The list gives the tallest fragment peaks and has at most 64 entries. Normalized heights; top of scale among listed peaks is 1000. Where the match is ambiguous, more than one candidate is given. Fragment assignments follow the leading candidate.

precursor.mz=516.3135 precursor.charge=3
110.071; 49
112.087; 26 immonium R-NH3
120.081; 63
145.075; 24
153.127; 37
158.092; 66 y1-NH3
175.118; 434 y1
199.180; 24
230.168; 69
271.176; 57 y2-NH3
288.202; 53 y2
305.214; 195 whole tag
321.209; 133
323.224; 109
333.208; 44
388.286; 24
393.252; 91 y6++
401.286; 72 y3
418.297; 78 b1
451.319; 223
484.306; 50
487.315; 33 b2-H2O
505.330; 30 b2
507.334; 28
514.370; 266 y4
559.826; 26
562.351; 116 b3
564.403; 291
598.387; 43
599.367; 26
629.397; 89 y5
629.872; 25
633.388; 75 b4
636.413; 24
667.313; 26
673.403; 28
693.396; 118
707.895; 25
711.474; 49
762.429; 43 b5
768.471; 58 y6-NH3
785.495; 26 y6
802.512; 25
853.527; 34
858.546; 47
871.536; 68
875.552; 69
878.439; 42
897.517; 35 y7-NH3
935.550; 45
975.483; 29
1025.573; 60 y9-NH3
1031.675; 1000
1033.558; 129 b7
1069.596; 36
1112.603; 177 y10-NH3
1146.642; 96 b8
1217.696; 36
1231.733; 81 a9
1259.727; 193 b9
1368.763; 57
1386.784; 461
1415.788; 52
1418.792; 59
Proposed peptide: [+304.2071]-LSGAERDLLLR, very strong, 99%
PTMs: a TMTpro tag on the N-terminus | Chemical formula: C61[13C]7H120N18[15N]2O20 | Error: +1.5 ppm | Source protein: Kelch repeat and BTB domain-containing protein 11 (Kbtbd11, Q8BNW9) | Protein positions: 282-292 | Species: Mus musculus | Measured neutral mass: 1545.919 Da | Order not fixed by the main ion series: none

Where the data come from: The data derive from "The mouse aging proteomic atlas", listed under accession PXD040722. Taxon: Mus musculus. Recorded for this sample: strain: C57BL/6J; genotype: wild type; mixed in run: ages 6, 15, 24 and 30 months. Cleaved with trypsin. Instrument = Orbitrap Fusion Lumos.